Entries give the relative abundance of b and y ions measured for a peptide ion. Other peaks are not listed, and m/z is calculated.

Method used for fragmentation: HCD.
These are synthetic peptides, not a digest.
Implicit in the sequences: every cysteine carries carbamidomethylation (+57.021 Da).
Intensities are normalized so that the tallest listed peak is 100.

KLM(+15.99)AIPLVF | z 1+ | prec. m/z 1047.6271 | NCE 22
[389.222 2.0] "b3",
[460.259 3.0] "b4",
[475.292 4.0] "y4",
[573.343 100.0] "b5",
[588.376 1.0] "y5",
[670.396 2.0] "b6",
[783.480 9.0] "b7",
[882.548 41.0] "b8",
[919.532 1.0] "y8"

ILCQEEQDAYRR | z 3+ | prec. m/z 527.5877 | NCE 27
[227.175 10.0] "b2",
[283.164 1.0] "y4++",
[387.206 2.0] "b3",
[404.707 1.0] "y6++",
[469.228 3.0] "y7++",
[533.749 6.0] "y8++",
[565.320 2.0] "y4",
[597.779 15.0] "y9++",
[677.794 100.0] "y10++",
[734.336 32.0] "y11++"

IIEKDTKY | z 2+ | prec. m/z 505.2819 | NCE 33
[182.081 61.0] "y1",
[227.175 33.0] "b2",
[310.176 14.0] "y2",
[327.676 3.0] "y5++",
[356.218 5.0] "b3",
[392.198 3.0] "y6++",
[411.224 28.0] "y3",
[414.745 3.0] "b7++",
[448.740 24.0] "y7++",
[484.313 3.0] "b4",
[526.251 15.0] "y4",
[599.340 27.0] "b5",
[654.346 25.0] "y5",
[700.388 6.0] "b6",
[783.388 100.0] "y6",
[828.483 4.0] "b7",
[896.472 43.0] "y7"

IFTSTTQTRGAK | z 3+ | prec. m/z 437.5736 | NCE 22
[261.160 12.0] "b2",
[362.207 1.0] "b3",
[381.217 1.0] "y7++",
[431.741 5.0] "y8++",
[475.257 10.0] "y9++",
[525.781 100.0] "y10++",
[599.315 43.0] "y11++",
[660.379 1.0] "y6"

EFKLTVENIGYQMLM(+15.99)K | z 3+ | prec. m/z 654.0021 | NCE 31
[147.113 18.0] "y1",
[294.148 29.0] "y2",
[407.232 16.0] "y3",
[415.201 2.0] "y6++",
[518.297 4.0] "b4",
[538.273 26.0] "y4",
[619.345 5.0] "b5",
[666.331 25.0] "y5",
[718.413 8.0] "b6",
[829.395 28.0] "y6",
[847.456 11.0] "b7",
[886.416 100.0] "y7",
[961.499 40.0] "b8",
[999.500 3.0] "y8",
[1131.604 3.0] "b10"

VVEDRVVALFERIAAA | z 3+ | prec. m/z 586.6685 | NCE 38
[161.092 12.0] "y2",
[199.144 20.0] "b2",
[501.314 10.0] "y5",
[599.315 22.0] "b5",
[630.357 27.0] "y6",
[658.396 18.0] "y12++",
[698.383 17.0] "b6",
[707.396 16.0] "b12++",
[715.909 28.0] "y13++",
[763.938 5.0] "b13++",
[777.425 48.0] "y7",
[780.431 100.0] "y14++",
[797.452 9.0] "b7",
[799.457 9.0] "b14++",
[829.965 45.0] "y15++",
[834.975 6.0] "b15++",
[868.489 26.0] "b8",
[890.509 12.0] "y8",
[961.547 21.0] "y9",
[981.573 9.0] "b9",
[1060.615 6.0] "y10",
[1159.683 5.0] "y11"

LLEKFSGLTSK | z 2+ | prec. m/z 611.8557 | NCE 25
[147.113 23.0] "y1",
[227.175 74.0] "b2",
[234.145 28.0] "y2",
[335.193 22.0] "y3",
[356.218 26.0] "b3",
[434.250 15.0] "y8++",
[448.277 2.0] "y4",
[484.313 12.0] "b4",
[495.287 2.0] "b9++",
[498.772 83.0] "y9++",
[505.298 14.0] "y5",
[555.314 77.0] "y10++",
[592.330 46.0] "y6",
[631.381 17.0] "b5",
[718.413 8.0] "b6",
[739.398 100.0] "y7",
[775.435 2.0] "b7",
[867.493 58.0] "y8",
[888.519 11.0] "b8",
[989.567 14.0] "b9",
[996.536 93.0] "y9",
[1076.599 8.0] "b10",
[1109.620 8.0] "y10"

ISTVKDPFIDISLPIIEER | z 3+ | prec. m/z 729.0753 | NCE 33
[175.119 5.0] "y1",
[201.123 13.0] "b2",
[304.162 7.0] "y2",
[378.716 16.0] "y6++",
[401.239 2.0] "b4",
[433.204 3.0] "y3",
[435.258 2.0] "y7++",
[501.287 1.0] "b9++",
[529.334 1.0] "b5",
[546.288 10.0] "y4",
[558.800 6.0] "b10++",
[644.361 8.0] "b6",
[658.858 2.0] "b12++",
[659.372 7.0] "y5",
[741.414 2.0] "b7",
[756.425 100.0] "y6",
[869.509 9.0] "y7",
[888.483 13.0] "b8",
[956.541 25.0] "y8",
[1001.567 8.0] "b9",
[1069.625 3.0] "y9",
[1116.594 16.0] "b10",
[1184.652 6.0] "y10",
[1316.710 1.0] "b12"

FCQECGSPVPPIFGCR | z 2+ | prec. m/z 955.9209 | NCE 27
[175.119 3.0] "y1",
[308.106 6.0] "b2",
[392.171 9.0] "y3",
[436.165 5.0] "b3",
[539.240 14.0] "y4",
[565.208 6.0] "b4",
[725.238 2.0] "b5",
[749.376 5.0] "y6",
[782.260 1.0] "b6",
[846.429 100.0] "y7",
[869.292 7.0] "b7",
[1042.550 43.0] "y9",
[1065.413 12.0] "b9",
[1129.582 5.0] "y10",
[1186.604 12.0] "y11",
[1346.634 11.0] "y12",
[1475.677 5.0] "y13",
[1603.736 1.0] "y14"

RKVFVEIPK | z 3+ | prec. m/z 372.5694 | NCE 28
[147.113 45.0] "y1",
[192.640 4.0] "b3++",
[244.166 100.0] "y2",
[266.174 11.0] "b4++",
[285.203 11.0] "b2",
[315.708 5.0] "b5++",
[357.250 14.0] "y3",
[380.229 14.0] "b6++",
[384.272 12.0] "b3",
[436.771 14.0] "b7++",
[486.292 25.0] "y4",
[531.340 21.0] "b4",
[585.361 18.0] "y5",
[630.409 4.0] "b5",
[732.429 5.0] "y6",
[759.451 35.0] "b6",
[872.535 8.0] "b7"

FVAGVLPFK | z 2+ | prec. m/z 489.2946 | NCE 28
[147.113 2.0] "y1",
[247.144 25.0] "b2",
[294.181 2.0] "y2",
[318.181 3.0] "b3",
[375.203 1.0] "b4",
[391.234 37.0] "y3",
[504.318 8.0] "y4",
[603.386 3.0] "y5",
[660.408 18.0] "y6",
[731.445 100.0] "y7",
[830.513 7.0] "y8"